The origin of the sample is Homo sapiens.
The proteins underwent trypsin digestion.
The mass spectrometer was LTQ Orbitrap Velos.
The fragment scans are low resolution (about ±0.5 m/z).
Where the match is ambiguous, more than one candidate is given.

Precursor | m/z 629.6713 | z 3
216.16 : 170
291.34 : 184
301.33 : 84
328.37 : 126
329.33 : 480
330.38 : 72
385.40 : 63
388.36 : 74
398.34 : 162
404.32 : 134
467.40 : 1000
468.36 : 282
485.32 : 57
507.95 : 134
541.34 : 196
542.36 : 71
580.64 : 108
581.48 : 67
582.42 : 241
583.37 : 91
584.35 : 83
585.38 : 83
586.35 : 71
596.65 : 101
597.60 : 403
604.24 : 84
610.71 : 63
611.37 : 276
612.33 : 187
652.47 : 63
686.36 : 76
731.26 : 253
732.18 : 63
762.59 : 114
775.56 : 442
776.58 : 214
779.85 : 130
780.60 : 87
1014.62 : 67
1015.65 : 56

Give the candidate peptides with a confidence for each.
[iTRAQ4plex]-AIPPERHS[Phospho]PHHLK[iTRAQ4plex]
Confidence: confident, 99%

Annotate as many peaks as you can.
b1+ (216.16), y1+ (291.34), a2+ (301.33), b2+ (329.33), y5++ (388.36), a3+ (398.34), y2+ (404.32), b8-H3PO4++ (507.95), y3+ (541.34), y3+ iso1 (542.36), b5+ (652.47), y10++ or y11-H3PO4++ (731.26), y5+ (775.56), y5+ iso1 (776.58), y11++ (779.85), b8-H3PO4+ (1014.62)

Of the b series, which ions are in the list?
b1, b2 and b5.

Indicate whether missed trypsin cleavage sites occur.
Total missed: 1 (after R6).

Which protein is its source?
Nuclear receptor corepressor 2 (NCOR2, Q9Y618), residues 1334 to 1346.